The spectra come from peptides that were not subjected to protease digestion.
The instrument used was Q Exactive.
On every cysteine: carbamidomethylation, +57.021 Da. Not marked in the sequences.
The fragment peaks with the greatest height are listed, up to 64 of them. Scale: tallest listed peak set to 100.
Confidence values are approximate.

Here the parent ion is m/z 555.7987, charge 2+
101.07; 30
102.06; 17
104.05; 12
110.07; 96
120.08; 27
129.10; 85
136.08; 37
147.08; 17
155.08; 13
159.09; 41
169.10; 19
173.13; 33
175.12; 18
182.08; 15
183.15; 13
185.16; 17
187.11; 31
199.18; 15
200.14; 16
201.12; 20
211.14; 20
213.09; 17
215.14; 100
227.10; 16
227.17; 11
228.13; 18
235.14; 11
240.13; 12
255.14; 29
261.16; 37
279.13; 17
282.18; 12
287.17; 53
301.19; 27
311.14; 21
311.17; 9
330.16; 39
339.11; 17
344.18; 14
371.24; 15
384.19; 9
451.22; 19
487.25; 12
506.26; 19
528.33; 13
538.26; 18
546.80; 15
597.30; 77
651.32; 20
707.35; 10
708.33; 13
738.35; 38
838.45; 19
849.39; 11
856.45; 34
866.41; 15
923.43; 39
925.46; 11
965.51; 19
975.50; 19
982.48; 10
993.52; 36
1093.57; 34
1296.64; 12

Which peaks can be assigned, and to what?
255.14 = y2 +HV, 597.30 = y6, 838.45 = y8 +LQ, 925.46 = y9 +S, 982.48 = y10 +G, 856.45 = b9, 993.52 = b10 +H, 707.35 = y7-H2O, 708.33 = y7-NH3, 169.10 = b2-NH3, 975.50 = b10-H2O, 965.51 = a10, 546.80 = precursor-H2O^2, 384.19 = internal QPGT, 101.07 = imm. Q, 110.07 = imm. H

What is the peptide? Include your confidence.
1) KGSLQPGTSHV 0.99